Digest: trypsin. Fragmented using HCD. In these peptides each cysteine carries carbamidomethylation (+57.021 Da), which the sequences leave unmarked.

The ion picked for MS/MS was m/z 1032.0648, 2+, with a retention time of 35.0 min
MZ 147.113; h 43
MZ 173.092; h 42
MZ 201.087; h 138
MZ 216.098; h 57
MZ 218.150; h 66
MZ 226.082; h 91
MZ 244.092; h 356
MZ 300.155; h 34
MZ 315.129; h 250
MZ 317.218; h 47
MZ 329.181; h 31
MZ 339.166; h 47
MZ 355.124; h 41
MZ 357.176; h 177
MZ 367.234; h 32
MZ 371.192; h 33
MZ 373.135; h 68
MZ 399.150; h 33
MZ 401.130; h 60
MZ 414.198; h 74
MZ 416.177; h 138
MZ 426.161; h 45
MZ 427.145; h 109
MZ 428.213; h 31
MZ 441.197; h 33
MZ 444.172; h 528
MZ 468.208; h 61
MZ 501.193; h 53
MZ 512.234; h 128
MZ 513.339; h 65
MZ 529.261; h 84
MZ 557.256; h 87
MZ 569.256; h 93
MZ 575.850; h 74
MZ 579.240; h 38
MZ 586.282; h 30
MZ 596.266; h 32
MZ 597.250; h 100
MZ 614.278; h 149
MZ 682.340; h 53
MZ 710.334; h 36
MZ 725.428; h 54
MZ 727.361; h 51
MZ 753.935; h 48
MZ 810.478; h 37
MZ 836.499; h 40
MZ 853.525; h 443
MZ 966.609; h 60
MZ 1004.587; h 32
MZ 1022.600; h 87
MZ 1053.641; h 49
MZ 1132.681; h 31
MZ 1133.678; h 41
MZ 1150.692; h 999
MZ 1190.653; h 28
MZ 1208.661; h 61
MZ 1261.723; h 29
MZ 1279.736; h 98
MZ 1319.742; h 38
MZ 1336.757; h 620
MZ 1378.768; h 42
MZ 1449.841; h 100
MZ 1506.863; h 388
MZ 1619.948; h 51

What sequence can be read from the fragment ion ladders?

The neutral mass calculated from the precursor m/z 1032.0648 and charge 2+ is 2062.115 Da.

Stepping through the y ions from the C-terminus, beginning from water plus a proton (19.018):
y1 147.113: +128.095 = K
y2 218.150: +71.037 = A
y3 317.218: +99.068 = V
y5 513.339: +196.121 = a gap (could be P + V, in either order)
y ion 853.525: +340.186 = an open gap
y ion 966.609: +113.084 = L/I
y ion 1053.641: +87.032 = S
y ion 1150.692: +97.051 = P
y ion 1279.736: +129.044 = E
y ion 1336.757: +57.021 = G
y ion 1449.841: +113.084 = L/I
y ion 1506.863: +57.022 = G
y ion 1619.948: +113.085 = L/I
Gap between the last y ion and the whole peptide (MH+): 443.17 = an open gap

We read the b series from the N-terminus, starting from a proton (1.007):
b2 201.087: +200.080 = a gap (could be A + E, in either order)
b3 315.129: +114.042 = N
b4 444.172: +129.043 = E
b5 557.256: +113.084 = L/I
b6 614.278: +57.022 = G
b7 727.361: +113.083 = L/I

Partial sequence: <200.080>NELGLGEPSL<340.186><196.121>VAK. Leu and Ile weigh the same, so both are written L.

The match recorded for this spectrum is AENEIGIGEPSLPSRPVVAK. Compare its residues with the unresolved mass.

200.080 Da is AE, whose residues add up to 200.080.
340.186 Da is PSR, whose residues add up to 340.186.
196.121 Da is PV, whose residues add up to 196.121.
The peptide's calculated mass is 2062.106 Da.

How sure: confident, 99%
Annotated peaks: y1 147.113 | a2 173.092 | b2 201.087 | internal-EN-CO 216.098 | y2 218.150 | internal-EN-H2O 226.082 | internal-EN 244.092 | internal-EIG 300.155 | b3 315.129 | y3 317.218 | internal-NEI-H2O 339.166 | internal-ENE-H2O 355.124 | internal-NEI 357.176 | internal-PVVA 367.234 | internal-ENE 373.135 | internal-NEIG 414.198 | a4 416.177 | b4-H2O 426.161 | b4-NH3 427.145 | b4 444.172 | y5 513.339 | a5 529.261 | b5 557.256 | y11++ 575.850 | a6 586.282 | b6-H2O 596.266 | b6-NH3 597.250 | b6 614.278 | b7-NH3 710.334 | y14++ 725.428 | b7 727.361 | y15++ 753.935 | y16++ 810.478 | y8-NH3 836.499 | y8 853.525 | y9 966.609 | y10 1053.641 | y11-H2O 1132.681 | y11-H2O iso1 1133.678 | y11 1150.692 | y12-H2O 1261.723 | y12 1279.736 | y13-NH3 1319.742 | y13 1336.757 | y14 1449.841 | y15 1506.863 | y16 1619.948